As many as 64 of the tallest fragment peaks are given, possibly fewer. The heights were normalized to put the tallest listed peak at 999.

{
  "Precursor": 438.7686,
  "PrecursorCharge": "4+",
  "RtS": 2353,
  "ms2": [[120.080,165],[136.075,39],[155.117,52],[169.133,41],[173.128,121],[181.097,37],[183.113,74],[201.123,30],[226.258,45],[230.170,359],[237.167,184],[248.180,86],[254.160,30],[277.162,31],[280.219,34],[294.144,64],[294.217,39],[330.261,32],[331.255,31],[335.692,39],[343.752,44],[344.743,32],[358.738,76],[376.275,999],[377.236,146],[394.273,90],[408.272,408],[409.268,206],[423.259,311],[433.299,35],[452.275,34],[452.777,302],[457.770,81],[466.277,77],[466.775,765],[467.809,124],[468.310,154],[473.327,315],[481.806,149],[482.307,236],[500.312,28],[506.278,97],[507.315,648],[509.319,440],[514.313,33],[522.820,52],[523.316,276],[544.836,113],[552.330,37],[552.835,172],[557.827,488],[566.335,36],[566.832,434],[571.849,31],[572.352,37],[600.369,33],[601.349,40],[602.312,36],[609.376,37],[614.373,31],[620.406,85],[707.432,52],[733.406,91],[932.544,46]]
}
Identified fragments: y1 376.275 | y2 507.315 | y2^2 254.160 | y4 707.432 | b1^2 294.217 | b2^2 358.738 | b3^2 423.259 | b4 932.544 | b4^2 466.775 | b5^2 523.316 | b6^2 566.832 | b4-H2O^2 457.770 | b5-H2O^2 514.313 | b6-H2O^2 557.827 | b7-H2O^2 614.373 | internal SI-CO 173.128 | internal SI-H2O 183.113 | internal SI 201.123 | intact tag 230.170
Candidate sequences:
  (tmt)-K(tmt)EESISLMK(tmt), firm, 99%
Modified residues: a TMT 6/10/11-plex tag on the N-terminus, a TMT 6/10/11-plex tag on K1 and a TMT 6/10/11-plex tag on K9 | Chemical formula: C69[13C]12H141N14[15N]3O22S | Monoisotopic mass: 1751.0471 Da | Matched intensity: 52% | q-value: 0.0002 | Protein match: Structural maintenance of chromosomes protein 3 (SMC3, Q9UQE7) | Residues: 172-180 | Taxon: Homo sapiens

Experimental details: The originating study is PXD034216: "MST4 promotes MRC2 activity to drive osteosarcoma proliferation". organism=Homo sapiens. Sample details: strain: SaOS-2; material: osteosarcoma cells; tmt mix: MST4 overexpression and empty vector control, three replicates each. Cleaved with trypsin. Acquisition details: instrument Orbitrap Fusion, fragmentation HCD.